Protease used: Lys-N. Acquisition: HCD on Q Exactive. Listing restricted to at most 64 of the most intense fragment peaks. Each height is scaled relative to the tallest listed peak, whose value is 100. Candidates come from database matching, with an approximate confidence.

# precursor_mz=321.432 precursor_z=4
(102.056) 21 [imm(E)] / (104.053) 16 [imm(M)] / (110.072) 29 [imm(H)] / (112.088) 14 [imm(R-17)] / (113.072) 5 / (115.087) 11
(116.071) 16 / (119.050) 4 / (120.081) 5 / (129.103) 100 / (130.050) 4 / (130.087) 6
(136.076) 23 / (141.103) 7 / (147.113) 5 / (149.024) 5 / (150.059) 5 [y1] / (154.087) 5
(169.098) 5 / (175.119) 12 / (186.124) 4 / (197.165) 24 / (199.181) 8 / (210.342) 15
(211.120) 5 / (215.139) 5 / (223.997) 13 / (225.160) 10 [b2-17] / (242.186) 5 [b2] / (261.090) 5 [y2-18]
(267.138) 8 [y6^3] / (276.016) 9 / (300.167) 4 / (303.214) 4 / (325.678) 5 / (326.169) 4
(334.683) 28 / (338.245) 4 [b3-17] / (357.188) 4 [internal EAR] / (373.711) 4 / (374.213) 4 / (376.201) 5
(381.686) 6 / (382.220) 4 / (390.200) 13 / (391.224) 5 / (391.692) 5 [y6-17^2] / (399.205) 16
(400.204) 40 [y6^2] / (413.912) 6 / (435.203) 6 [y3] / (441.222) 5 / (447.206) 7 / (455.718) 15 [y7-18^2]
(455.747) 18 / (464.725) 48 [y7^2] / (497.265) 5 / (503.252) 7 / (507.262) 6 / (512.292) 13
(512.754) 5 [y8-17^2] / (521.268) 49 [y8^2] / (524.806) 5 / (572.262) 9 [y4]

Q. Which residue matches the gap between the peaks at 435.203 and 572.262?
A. Spacing 137.059 -> histidine (H), residue mass 137.059.

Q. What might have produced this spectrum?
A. KILEARHREM (99%)

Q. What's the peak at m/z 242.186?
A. The peak at m/z 242.186 comes from b2, that is, the first 2 residues (KI), charge 1+.